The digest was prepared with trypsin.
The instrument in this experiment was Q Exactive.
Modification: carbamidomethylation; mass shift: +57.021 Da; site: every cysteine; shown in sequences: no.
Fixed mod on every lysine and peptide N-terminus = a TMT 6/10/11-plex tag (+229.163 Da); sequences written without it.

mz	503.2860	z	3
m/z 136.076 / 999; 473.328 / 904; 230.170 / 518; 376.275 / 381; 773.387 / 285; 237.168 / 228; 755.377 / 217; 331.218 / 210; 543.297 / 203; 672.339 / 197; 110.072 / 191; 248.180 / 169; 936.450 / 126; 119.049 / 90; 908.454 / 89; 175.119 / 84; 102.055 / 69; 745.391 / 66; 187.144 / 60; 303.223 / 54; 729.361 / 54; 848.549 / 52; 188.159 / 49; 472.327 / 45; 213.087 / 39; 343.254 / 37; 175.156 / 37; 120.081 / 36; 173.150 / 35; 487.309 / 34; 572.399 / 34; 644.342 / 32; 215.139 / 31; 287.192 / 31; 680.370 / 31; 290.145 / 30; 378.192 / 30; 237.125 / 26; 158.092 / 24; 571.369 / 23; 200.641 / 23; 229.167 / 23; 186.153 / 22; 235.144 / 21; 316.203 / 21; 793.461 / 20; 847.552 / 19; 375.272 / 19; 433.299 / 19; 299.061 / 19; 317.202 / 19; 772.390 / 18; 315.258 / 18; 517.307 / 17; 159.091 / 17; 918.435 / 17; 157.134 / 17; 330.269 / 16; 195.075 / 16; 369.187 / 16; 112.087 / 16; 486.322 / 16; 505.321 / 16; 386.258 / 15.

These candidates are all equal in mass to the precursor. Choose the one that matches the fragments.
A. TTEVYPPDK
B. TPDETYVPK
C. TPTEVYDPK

B. Count of matched b and y ions: 2 for A, 9 for B and 4 for C.

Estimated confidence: confident
Labelled peaks:
ion	m/z
y1 +K	376.275
y2 +P	473.328
y2^2+	237.168
y3 +V	572.399
b1 +T	331.218
b3 +PD	543.297
b4 +E	672.339
b5 +T	773.387
b6 +Y	936.450
b5-H2O	755.377
b6-H2O	918.435
a1	303.223
a4	644.342
a5	745.391
a6	908.454
internal-PD	213.087
imm(E)	102.055
imm(Y)	136.076
tag ion	230.170